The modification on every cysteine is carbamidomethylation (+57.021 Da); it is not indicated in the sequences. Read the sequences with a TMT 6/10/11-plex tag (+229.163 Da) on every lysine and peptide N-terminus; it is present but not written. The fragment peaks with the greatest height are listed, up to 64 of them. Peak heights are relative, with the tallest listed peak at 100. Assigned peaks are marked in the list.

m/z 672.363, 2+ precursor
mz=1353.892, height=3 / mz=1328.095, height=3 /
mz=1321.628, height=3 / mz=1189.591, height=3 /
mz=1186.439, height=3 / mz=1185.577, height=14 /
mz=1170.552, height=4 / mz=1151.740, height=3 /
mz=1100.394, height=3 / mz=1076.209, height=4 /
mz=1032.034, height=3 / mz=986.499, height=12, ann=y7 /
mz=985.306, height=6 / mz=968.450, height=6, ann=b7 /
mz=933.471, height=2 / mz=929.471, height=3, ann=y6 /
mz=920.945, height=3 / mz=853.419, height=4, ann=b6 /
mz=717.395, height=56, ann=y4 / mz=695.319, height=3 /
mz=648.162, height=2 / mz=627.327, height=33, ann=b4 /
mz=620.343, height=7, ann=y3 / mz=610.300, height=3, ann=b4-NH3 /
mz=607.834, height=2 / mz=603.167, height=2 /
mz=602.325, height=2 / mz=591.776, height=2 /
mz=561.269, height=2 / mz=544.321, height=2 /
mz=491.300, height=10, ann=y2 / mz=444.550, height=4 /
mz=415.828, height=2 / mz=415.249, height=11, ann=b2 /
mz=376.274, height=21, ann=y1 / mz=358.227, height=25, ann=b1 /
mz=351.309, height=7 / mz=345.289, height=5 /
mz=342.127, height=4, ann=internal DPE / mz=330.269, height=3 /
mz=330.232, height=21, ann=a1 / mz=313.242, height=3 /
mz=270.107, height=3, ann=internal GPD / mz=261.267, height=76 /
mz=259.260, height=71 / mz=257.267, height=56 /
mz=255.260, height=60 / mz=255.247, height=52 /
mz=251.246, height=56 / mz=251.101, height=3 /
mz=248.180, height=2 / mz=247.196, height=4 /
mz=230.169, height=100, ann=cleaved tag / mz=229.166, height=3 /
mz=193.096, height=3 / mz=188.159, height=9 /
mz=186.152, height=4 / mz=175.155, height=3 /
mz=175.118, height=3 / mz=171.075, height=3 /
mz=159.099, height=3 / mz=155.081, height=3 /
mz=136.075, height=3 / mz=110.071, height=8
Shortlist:
1. QGPDPEDK [0.99]
PTMs: only the fixed ones
Monoisotopic mass: 1342.7134 Da
Explained intensity: 38%
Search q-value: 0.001
Protein: Bone morphogenetic protein 7 (MGAL_10B067626, A0A8B6ENF3)
Organism: Mytilus galloprovincialis
Order taken from the database: P3-D4

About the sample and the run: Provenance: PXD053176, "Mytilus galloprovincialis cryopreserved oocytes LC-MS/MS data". Species: Mytilus galloprovincialis. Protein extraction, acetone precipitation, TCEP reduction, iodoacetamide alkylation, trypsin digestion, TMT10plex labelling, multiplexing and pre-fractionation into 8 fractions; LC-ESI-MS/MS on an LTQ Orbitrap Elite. The sample: material: oocytes; multiplexed conditions: seawater control, DMSO 1.5 M, ethylene glycol 1.5 M, each cryoprotectant with flash freezing or monitored slow freezing; fraction: 1. Digestion enzyme: trypsin. The measurements were made on LTQ Orbitrap Elite.